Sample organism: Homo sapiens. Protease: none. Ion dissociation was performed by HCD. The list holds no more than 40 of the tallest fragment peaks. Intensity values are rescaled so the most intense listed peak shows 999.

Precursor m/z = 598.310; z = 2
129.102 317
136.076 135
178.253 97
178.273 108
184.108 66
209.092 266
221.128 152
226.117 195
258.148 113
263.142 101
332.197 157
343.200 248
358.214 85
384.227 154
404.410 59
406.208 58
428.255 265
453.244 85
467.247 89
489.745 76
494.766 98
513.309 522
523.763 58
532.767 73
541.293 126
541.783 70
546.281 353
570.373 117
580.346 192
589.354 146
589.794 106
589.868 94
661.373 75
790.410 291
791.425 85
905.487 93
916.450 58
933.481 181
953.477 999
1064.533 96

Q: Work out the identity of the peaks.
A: 263.142 [y2 +ML]; 661.373 [y5 +REL]; 790.410 [y6 +E]; 953.477 [y7 +Y]; 541.293 [y8^2+ +K]; 406.208 [b3 +NKY]; 933.481 [b7]; 467.247 [b7^2+]; 1064.533 [b8 +M]; 532.767 [b8^2+]; 358.214 [y3-H2O]; 226.117 [b2-NH3]; 916.450 [b7-NH3]; 523.763 [b8-H2O^2+]; 905.487 [a7]; 589.794 [parent-NH3^2+]; 136.076 [imm(Y)]

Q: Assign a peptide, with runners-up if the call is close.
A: NKYERELML (0.99)

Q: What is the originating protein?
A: Nucleoprotein TPR (TPR, P12270), residues 1080 to 1088.

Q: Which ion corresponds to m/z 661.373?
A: The signal at m/z 661.373 is annotated y5: the last 5 residues (RELML), charge 1+.

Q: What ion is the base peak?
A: At m/z 953.477 the ion is y7, which denotes the last 7 residues (YERELML), charge 1+.

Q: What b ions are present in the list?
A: b3, b7 and b8.